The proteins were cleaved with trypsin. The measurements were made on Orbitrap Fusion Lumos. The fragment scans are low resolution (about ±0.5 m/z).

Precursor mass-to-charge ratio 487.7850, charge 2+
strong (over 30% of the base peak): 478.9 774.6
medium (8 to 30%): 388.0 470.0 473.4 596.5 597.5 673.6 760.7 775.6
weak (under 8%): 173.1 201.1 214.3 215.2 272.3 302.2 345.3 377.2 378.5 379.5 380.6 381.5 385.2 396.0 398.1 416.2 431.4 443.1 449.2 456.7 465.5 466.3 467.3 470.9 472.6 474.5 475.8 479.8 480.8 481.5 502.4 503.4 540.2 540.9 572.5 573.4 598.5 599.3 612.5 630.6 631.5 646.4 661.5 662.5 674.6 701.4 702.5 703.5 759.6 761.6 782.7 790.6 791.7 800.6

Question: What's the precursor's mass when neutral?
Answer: 973.555 Da, the result of (m/z minus 1.00728) times 2.

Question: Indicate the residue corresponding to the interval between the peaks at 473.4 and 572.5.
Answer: The separation is 99.1, consistent with valine (V) at residue mass 99.1.

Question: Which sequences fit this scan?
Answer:
- SLTTVQGLR, high

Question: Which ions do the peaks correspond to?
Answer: 302.2 is b3, 345.3 is y3, 388.0 is y7^2, 473.4 is y4, 474.5 is y4 M+1, 478.9 is prec-H2O^2, 502.4 is b5, 572.5 is y5, 573.4 is y5 M+1, 630.6 is b6, 631.5 is b6 M+1, 673.6 is y6, 674.6 is y6 M+1, 774.6 is y7, 775.6 is y7 M+1, 800.6 is b8

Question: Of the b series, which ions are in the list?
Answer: b3, b5, b6 and b8.

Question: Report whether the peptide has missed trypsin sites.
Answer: Zero.

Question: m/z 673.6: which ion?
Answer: At m/z 673.6 the ion is y6, which denotes the last 6 residues (TVQGLR), charge 1+.